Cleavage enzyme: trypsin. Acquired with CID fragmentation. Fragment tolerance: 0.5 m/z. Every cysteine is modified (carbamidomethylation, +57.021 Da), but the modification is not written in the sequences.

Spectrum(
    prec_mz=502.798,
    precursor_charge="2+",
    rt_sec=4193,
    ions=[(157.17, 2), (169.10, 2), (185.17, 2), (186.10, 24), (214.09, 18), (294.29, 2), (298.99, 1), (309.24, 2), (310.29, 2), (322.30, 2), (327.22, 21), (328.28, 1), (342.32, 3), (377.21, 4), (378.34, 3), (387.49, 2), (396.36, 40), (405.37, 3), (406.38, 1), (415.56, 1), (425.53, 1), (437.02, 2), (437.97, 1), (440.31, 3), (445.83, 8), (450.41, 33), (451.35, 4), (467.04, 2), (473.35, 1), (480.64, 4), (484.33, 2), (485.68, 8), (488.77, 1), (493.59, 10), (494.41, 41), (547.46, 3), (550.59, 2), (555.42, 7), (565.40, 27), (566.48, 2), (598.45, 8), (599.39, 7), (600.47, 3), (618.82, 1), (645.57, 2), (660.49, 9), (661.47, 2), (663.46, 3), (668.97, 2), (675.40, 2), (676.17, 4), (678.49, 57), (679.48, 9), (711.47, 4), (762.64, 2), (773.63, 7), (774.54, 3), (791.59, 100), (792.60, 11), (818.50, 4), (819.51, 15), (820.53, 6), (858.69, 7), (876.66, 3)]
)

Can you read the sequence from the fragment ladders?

The precursor sits at m/z 502.798 with charge 2+, so the neutral mass is 1003.581 Da.

y ladder from the C-terminus, baseline water + proton = 19.018:
y2 294.29: +275.27 = a gap consistent with C(+57.02) + D, or F + K/Q, or K/Q + M(+15.99)
y3 450.41: +156.12 = R
y4 565.40: +114.99 = D
y5 678.49: +113.09 = L/I
y6 791.59: +113.10 = L/I
From the last y ion to the whole peptide (MH+): 213.00 = a gap consistent with G + R, or N + V

b series, N-terminal residue first, counted from a proton (1.007):
b2 214.09: +213.08 = a gap consistent with G + R, or N + V
b3 327.22: +113.13 = L/I
b4 440.31: +113.09 = L/I
b5 555.42: +115.11 = D
b6 711.47: +156.05 = R
b7 858.69: +147.22 = F
Subtracting water and the last b ion from MH+: 127.89 = K/Q

These steps get as far as [213.08 Da]LLDRF(K/Q), leaving the gaps open. L stands for leucine or isoleucine, which have the same mass.

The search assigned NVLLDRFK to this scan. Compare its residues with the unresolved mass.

213.08: NV, 213.111 by calculation
Calculated mass 1003.581 Da; observed 1003.581 Da.

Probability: 99%
Annotated peaks: {"294.29": "y2", "450.41": "y3", "565.40": "y4", "678.49": "y5", "791.59": "y6", "396.36": "y6^2", "445.83": "y7^2", "214.09": "b2", "327.22": "b3", "440.31": "b4", "555.42": "b5", "711.47": "b6", "858.69": "b7", "547.46": "y4-H2O", "660.49": "y5-H2O", "773.63": "y6-H2O", "309.24": "b3-H2O", "310.29": "b3-NH3", "186.10": "a2", "451.35": "y3 isotope", "566.48": "y4 isotope", "679.48": "y5 isotope", "792.60": "y6 isotope"}